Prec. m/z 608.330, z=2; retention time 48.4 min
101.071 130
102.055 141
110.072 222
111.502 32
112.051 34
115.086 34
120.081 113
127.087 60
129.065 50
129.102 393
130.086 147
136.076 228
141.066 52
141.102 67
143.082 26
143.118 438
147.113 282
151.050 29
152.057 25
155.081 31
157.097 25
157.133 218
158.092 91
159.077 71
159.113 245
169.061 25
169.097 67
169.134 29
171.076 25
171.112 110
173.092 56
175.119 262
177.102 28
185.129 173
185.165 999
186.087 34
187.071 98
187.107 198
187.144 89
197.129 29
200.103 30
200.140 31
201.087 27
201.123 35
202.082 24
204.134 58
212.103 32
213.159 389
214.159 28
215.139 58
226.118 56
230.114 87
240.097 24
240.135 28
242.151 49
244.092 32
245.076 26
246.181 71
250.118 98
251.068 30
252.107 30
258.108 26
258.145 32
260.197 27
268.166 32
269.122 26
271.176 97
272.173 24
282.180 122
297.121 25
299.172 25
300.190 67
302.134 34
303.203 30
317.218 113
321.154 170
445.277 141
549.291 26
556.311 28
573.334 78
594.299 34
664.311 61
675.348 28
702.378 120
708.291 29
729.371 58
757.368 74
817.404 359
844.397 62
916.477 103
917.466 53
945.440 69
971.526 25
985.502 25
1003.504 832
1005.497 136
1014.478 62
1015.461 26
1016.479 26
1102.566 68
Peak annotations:
- immonium Q, 101.071
- immonium E, 102.055
- y1-H2O+, 129.102
- y1-NH3+, 130.086
- y1+, 147.113
- a2+, 185.165
- int(GAG), 186.087
- b2+, 213.159
- int(AGI), 242.151
- y2+, 260.197
- b3-H2O+, 282.180
- int(GAGI), 299.172
- b3+, 300.190
- int(SVD), 302.134
- y3+, 317.218
- y5+, 445.277
- y6-NH3+, 556.311
- y6+, 573.334
- y7+, 702.378
- y8+, 817.404
- y9+, 916.477
- y10-H2O+, 985.502
- y10+, 1003.504
- y11+, 1102.566
Rank 1: IVSVDEQGAGIK
Estimated confidence: 0.99
Could also be: none
Mods: none | Theoretical neutral mass: 1214.6507 Da | Share of listed intensity explained: 47% | Backbone bonds with an ion: 10 of 11 | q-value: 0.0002 | Taxon: Chlorella vulgaris | Measured neutral mass: 1214.645 Da | Order not fixed by the main ion series: G8-A9

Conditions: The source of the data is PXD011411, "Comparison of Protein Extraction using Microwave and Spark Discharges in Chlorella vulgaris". Sample from Chlorella vulgaris. Sample conditions: material: whole cells; treatment: spark discharge; extract: pellet; time: directly processed. Digested with trypsin. For these measurements the instrument was Q Exactive and fragmentation was done by HCD.